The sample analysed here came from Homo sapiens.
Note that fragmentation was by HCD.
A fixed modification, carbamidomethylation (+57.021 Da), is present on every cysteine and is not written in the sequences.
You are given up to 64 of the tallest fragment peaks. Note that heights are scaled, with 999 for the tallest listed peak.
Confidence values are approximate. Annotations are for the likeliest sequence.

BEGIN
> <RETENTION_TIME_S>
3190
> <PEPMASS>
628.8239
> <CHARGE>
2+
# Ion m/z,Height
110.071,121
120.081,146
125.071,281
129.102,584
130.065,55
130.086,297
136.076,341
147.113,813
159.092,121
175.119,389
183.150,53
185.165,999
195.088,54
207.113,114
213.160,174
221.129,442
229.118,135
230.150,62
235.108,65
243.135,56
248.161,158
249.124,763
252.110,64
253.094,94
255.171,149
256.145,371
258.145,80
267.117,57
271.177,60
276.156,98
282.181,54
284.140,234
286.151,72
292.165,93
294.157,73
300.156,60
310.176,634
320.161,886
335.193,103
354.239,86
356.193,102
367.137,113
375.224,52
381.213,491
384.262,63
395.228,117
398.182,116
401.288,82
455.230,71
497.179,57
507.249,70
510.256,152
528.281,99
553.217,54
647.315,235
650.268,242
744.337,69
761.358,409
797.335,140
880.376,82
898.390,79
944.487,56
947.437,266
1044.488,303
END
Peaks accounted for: 147.113 = y1, 248.161 = y2, 395.228 = y3, 510.256 = y4, 647.315 = y5, 761.358 = y6, 947.437 = y7, 1044.488 = y8, 213.160 = b2, 129.102 = y1-H2O, 130.086 = y1-NH3, 230.150 = y2-H2O, 744.337 = y6-NH3, 185.165 = a2, 367.137 = int. NHD, 398.182 = int. PWN, 553.217 = int. WNHD, 650.268 = int. PWNHD, 797.335 = int. PWNHDF, 110.071 = H immonium, 120.081 = F immonium, 159.092 = W immonium
First choice: LVPWNHDFTK
Posterior probability: 99%
Other possibilities: n/a
Monoisotopic mass: 1255.6350 Da
Observed mass: 1255.633 Da
Residues whose order the peaks leave open: L1-V2